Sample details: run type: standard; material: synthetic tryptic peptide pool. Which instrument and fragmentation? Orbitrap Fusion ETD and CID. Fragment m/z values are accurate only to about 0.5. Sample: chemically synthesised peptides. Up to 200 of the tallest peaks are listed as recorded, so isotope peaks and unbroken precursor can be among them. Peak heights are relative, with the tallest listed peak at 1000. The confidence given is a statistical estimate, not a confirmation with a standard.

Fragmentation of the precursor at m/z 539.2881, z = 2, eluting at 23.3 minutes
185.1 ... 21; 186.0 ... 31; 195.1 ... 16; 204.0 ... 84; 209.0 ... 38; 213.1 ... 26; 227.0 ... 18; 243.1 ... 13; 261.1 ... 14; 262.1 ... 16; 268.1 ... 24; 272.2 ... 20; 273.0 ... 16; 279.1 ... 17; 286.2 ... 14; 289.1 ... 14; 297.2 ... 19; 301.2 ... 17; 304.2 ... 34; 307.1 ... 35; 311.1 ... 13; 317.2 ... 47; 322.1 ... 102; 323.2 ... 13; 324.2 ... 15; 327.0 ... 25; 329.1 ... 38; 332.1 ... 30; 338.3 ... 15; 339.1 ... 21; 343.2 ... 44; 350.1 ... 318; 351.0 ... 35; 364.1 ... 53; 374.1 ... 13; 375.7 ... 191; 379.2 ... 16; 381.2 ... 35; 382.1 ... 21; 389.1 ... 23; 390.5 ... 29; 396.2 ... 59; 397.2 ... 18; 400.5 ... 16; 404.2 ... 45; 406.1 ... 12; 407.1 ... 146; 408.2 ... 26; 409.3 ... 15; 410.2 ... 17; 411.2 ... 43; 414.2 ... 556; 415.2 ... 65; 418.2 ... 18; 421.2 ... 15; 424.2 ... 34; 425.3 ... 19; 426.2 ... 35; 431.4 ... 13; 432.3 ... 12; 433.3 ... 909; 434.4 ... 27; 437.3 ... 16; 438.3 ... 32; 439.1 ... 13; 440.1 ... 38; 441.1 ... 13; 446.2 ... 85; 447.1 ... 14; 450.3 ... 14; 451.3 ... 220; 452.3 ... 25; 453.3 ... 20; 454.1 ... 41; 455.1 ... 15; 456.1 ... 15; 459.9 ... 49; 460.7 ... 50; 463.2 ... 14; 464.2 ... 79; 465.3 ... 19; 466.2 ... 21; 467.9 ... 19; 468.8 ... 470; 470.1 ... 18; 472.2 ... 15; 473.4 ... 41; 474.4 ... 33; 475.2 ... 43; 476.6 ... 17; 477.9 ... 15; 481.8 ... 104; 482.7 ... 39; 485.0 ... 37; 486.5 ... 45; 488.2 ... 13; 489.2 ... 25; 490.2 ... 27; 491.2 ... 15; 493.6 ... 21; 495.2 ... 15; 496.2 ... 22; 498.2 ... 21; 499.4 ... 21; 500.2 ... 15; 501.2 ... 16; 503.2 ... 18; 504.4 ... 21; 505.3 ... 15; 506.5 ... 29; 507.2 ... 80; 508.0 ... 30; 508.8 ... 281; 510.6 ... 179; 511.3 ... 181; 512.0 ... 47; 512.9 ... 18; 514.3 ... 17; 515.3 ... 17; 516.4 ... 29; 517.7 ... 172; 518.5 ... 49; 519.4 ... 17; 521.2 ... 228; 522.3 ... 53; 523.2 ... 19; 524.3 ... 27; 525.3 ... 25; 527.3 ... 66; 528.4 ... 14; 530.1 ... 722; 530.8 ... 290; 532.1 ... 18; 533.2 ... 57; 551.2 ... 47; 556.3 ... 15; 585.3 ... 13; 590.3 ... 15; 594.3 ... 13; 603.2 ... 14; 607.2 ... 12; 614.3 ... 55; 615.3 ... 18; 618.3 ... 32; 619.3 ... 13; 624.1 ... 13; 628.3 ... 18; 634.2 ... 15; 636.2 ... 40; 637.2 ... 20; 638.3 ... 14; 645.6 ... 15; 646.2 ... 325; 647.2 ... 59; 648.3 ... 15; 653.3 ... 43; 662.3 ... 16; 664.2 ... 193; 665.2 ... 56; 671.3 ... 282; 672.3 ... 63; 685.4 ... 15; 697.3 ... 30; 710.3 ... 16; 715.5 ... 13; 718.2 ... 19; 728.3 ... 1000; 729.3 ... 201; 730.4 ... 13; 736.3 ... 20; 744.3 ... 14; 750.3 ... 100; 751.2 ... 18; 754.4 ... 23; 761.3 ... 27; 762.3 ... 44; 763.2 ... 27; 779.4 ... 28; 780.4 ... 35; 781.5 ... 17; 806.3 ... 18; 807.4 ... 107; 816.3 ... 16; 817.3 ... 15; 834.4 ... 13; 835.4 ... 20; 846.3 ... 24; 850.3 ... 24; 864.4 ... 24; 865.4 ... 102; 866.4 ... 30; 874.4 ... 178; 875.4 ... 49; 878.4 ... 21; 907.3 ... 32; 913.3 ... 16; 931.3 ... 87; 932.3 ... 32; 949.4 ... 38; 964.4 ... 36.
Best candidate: [Delta:H(2)C(2)]-DAHGGSIPLGK
Chance of being right: 0.85
Also possible: none of these (0.15)
Precursor mass error: +0.2 ppm; Matched intensity: 55%; Bonds covered: 10 of 10; Measured neutral mass: 1076.562 Da
Marked peaks:
728.3,y8
433.3,y9^2+
530.1,prec-H2O^2+
414.2,y4
468.8,y10^2+
646.2,b7-H2O
350.1,b3
671.3,y7
729.3,y8 M+1
664.2,b7
874.4,b9
407.1,b4
865.4,y9
322.1,a3
931.3,b10
204.0,y2
464.2,b5
527.3,y5
415.2,y4 M+1
672.3,y7 M+1
396.2,y4-H2O
647.2,b7-H2O M+1
533.2,b6-H2O
665.2,b7 M+1
614.3,y6
875.4,b9 M+1
317.2,y3
551.2,b6
653.3,y7-H2O
351.0,b3 M+1
932.3,b10 M+1
186.0,y2-H2O
332.1,b3-H2O
866.4,y9 M+1
761.3,b8
213.1,b2
408.2,b4 M+1
389.1,b4-H2O
185.1,a2
465.3,b5 M+1
615.3,y6 M+1
397.2,y4-H2O M+1
528.4,y5 M+1